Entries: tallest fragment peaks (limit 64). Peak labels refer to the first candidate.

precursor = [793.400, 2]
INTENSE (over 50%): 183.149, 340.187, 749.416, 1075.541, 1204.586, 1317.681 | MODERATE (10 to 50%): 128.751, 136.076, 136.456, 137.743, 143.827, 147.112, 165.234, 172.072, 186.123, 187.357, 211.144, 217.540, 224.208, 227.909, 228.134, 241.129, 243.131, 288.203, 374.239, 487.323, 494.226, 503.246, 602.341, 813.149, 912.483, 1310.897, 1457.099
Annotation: 147.11: y1+, 374.24: y3+, 487.32: y4+, 602.34: y5+, 749.42: y6+, 912.48: y7+, 1075.54: y8+, 1204.59: y9+, 1317.68: y10+, 172.07: b2+, 494.23: b5-NH3+, 241.13: a3+, 183.15: internal-PL-CO, 211.14: internal-PL, 228.13: internal-IN, 340.19: internal-PLE, 503.25: internal-PLEY, 136.08: Y immonium
First choice: GNPLEYYFDINIK
How sure: 99%
Modifications: none
Chemical formula: C75H108N16O22
Theoretical neutral mass: 1584.7824 Da
Share of listed intensity explained: 75%
Backbone bonds with an ion: 10 of 12
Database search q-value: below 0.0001
Observed mass: 1584.785 Da

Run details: Species: Staphylococcus aureus. Protease: trypsin. Run on Orbitrap Fusion Lumos.